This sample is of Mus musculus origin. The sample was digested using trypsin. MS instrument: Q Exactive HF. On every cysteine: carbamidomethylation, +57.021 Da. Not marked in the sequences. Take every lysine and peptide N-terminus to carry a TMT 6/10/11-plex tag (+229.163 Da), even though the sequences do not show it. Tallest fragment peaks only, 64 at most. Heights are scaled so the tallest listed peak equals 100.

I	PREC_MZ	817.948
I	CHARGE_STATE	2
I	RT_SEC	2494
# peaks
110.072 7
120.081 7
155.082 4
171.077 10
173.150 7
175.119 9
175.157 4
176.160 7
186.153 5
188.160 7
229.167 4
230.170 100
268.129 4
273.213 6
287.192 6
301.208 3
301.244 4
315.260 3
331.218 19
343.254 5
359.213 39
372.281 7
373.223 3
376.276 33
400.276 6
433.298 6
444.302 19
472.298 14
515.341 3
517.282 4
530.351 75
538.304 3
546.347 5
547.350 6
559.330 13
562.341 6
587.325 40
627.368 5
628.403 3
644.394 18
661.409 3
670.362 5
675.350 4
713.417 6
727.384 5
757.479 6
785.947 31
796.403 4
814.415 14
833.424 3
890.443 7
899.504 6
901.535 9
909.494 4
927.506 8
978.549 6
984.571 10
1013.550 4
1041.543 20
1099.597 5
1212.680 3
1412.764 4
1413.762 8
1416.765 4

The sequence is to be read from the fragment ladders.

In neutral form, the 2+ precursor at m/z 817.948 has a mass of 1633.881 Da.

We read the y series from the C-terminus, starting from water plus a proton (19.018):
y1 376.276: +357.258 = K(+229.16)
y2 433.298: +57.022 = G
y3 530.351: +97.053 = P
y4 644.394: +114.043 = N
y5 757.479: +113.085 = L/I
y7 901.535: +144.056 = tentatively G + S, order unknown
End of the y ladder to MH+: 733.35 = an open gap

b ions, from the N-terminus, starting at a proton (1.007):
b1 359.213: +358.206 = E with the terminal +229.16
b2 472.298: +113.085 = L/I
b3 587.325: +115.027 = D

Between the cleavages of b 587.325 and y 901.535, by the precursor mass: 147.04 = M(+15.99)

Together the steps give ELDM(ox)[144.056 Da]LNPGK, with each open stretch written as its mass. I and L are not distinguished.

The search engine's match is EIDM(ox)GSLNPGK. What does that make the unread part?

GS weighs 144.053, for the gap of 144.056.
Peptide mass: 1633.875 Da (calculated).

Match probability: 99%
Fragment assignments: 155.082 (internal PG); 230.170 (intact tag); 331.218 (a1+); 359.213 (b1+); 376.276 (y1+); 433.298 (y2+); 444.302 (a2+); 472.298 (b2+); 530.351 (y3+); 559.330 (a3+); 587.325 (b3+); 627.368 (y4-NH3+); 644.394 (y4+); 670.362 (b4-CH4SO+); 727.384 (b5-CH4SO+); 757.479 (y5+); 785.947 (precursor-CH4SO++); 814.415 (b6-CH4SO+); 901.535 (y7+); 927.506 (b7-CH4SO+); 984.571 (y8-CH4SO+); 1041.543 (b8-CH4SO+); 1099.597 (y9-CH4SO+); 1212.680 (y10-CH4SO+)